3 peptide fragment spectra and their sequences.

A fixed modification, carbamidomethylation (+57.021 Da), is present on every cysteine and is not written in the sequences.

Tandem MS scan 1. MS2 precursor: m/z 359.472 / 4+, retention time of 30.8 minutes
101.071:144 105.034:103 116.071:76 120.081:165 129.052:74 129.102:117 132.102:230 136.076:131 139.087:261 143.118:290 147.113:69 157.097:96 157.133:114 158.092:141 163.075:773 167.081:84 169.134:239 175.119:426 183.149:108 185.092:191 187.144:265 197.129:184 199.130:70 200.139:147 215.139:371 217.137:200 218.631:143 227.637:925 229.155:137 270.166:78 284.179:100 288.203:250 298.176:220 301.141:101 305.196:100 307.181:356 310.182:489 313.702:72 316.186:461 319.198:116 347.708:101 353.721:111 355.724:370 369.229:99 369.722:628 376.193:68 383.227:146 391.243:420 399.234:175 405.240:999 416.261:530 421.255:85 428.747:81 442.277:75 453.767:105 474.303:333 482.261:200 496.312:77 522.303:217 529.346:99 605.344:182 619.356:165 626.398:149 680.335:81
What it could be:
- RRPLNTAPIQLR: 0.99
Ion assignments: imm Q at 101.071, y1-NH3 at 158.092, y1 at 175.119, y2 at 288.203, y5^2+ at 313.702, b5^2+ at 319.198, b6^2+ at 369.722, b10^3+ at 383.227, y3-NH3 at 399.234, b7^2+ at 405.240, y3 at 416.261, b8^2+ at 453.767, y4 at 529.346, y5 at 626.398

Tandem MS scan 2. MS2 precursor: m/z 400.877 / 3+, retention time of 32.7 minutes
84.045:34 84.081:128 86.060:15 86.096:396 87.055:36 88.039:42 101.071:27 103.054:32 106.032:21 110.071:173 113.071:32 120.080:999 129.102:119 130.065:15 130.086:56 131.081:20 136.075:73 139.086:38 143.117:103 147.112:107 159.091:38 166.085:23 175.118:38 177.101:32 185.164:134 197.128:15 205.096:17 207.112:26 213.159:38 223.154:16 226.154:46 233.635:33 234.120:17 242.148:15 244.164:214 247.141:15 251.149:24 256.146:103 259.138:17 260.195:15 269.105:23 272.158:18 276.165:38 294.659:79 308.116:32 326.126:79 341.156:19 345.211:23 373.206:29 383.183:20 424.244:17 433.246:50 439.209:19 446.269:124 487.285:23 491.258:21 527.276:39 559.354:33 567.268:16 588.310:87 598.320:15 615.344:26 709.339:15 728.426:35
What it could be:
- FGMHLQAATPK: 0.99
Ion assignments: imm Q-NH3 at 84.045, imm K-NH3 at 84.081, imm L/I at 86.096, imm Q at 101.071, imm H at 110.071, imm F at 120.080, y1-H2O at 129.102, y1-NH3 at 130.086, y1 at 147.112, a2 at 177.101, b2 at 205.096, internal HL-CO at 223.154, y2-H2O at 226.154, internal LQ at 242.148, y2 at 244.164, internal HL at 251.149, internal MH at 269.105, internal GMH at 326.126, y3 at 345.211, y8-H2O^2+ at 424.244, y8^2+ at 433.246, internal GMHL at 439.209, y5 at 487.285, y10^2+ at 527.276, y6-NH3 at 598.320, y6 at 615.344, y7 at 728.426

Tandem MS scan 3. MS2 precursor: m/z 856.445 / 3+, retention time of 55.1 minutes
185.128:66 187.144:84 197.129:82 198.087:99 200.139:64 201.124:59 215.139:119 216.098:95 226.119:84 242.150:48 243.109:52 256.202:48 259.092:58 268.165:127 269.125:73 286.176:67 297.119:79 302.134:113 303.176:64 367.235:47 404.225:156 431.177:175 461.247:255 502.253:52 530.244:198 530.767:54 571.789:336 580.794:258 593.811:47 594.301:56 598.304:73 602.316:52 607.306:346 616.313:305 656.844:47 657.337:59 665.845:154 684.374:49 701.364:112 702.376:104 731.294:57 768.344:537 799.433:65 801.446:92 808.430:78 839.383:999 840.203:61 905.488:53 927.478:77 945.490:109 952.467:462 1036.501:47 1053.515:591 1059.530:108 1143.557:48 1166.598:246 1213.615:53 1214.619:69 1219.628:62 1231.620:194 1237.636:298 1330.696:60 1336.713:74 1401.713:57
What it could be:
- TAEEVKSTVNTAVALTLACFGTQR: 0.99
Ion assignments: internal AL at 185.128, internal LT-CO at 187.144, internal LT-H2O at 197.129, internal NT-H2O at 198.087, internal TV at 201.124, internal LT at 215.139, internal NT at 216.098, internal AVA at 242.150, internal EE at 259.092, internal ALT-H2O at 268.165, internal ALT at 286.176, b3 at 302.134, y2 at 303.176, y3 at 404.225, b4 at 431.177, y4 at 461.247, a5 at 502.253, b5 at 530.244, b11-H2O^2+ at 571.789, b11^2+ at 580.794, b12-H2O^2+ at 607.306, b12^2+ at 616.313, b13-H2O^2+ at 656.844, b13-NH3^2+ at 657.337, b13^2+ at 665.845, b14^2+ at 701.364, y6 at 768.344, b16^2+ at 808.430, y7 at 839.383, b9-H2O at 927.478, b9 at 945.490, y8 at 952.467, y9 at 1053.515, b10 at 1059.530, b11-NH3 at 1143.557, y10 at 1166.598, b12-H2O at 1213.615, b12-H2O M+1 at 1214.619, y11-H2O at 1219.628, b12 at 1231.620, y11 at 1237.636, b13 at 1330.696, y12 at 1336.713, b14 at 1401.713

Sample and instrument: Protein digestion was performed with trypsin. Dissociation method: HCD.